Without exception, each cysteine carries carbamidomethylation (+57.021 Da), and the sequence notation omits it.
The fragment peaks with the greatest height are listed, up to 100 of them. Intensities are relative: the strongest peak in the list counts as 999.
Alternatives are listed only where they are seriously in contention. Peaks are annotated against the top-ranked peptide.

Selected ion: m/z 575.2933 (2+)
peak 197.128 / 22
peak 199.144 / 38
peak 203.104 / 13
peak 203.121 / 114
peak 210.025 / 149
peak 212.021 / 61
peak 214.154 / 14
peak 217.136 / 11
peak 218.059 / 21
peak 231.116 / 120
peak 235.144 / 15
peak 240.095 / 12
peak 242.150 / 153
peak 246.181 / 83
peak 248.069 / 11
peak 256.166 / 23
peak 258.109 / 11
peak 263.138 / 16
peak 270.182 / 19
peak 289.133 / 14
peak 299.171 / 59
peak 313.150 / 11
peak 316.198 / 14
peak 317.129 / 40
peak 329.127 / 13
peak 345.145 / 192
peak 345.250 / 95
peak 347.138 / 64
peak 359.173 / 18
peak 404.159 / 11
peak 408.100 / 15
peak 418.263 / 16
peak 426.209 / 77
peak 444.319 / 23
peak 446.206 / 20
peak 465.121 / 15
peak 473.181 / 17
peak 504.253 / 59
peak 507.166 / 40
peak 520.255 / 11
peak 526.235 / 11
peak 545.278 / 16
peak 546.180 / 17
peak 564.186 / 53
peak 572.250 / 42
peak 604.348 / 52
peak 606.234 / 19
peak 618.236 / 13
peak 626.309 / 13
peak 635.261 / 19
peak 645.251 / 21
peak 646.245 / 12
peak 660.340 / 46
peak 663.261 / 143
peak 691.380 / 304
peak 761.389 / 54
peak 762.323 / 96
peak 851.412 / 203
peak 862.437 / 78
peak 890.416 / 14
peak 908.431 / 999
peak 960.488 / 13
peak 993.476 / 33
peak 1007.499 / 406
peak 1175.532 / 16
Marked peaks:
mz,ion
199.14,internal-VV
214.15,a2
218.06,internal-GC
242.15,b2
246.18,y2
248.07,internal-CS
299.17,b3
317.13,internal-VGC
329.13,internal-SCV-H2O
345.25,y3
347.14,internal-SCV
359.17,internal-CVV
404.16,internal-VGCS
408.10,internal-CSC
426.21,y7 2+
444.32,y4
446.21,y8-NH3 2+
465.12,internal-GCSC
504.25,y9 2+
507.17,internal-CSCV
604.35,y5
691.38,y6
851.41,y7
890.42,y8-H2O
908.43,y8
1007.50,y9
Peptide: [Carbamyl]-VVGCSCVVVK
ID confidence: 99%
Also possible: none close
Molecular formula: C47H84N14O15S2; Theoretical neutral mass: 1148.5682 Da; Mass error: +3.3 ppm; Backbone bonds with an ion: 8 of 9

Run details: Sample: Homo sapiens. The sample: run type: fraction series; material: cell lysate tryptic digest; method: 2D SCX-RP UHPLC-MS/MS, short gradients; fraction: SCX flow-through. Protease used: trypsin. Frag. method: HCD.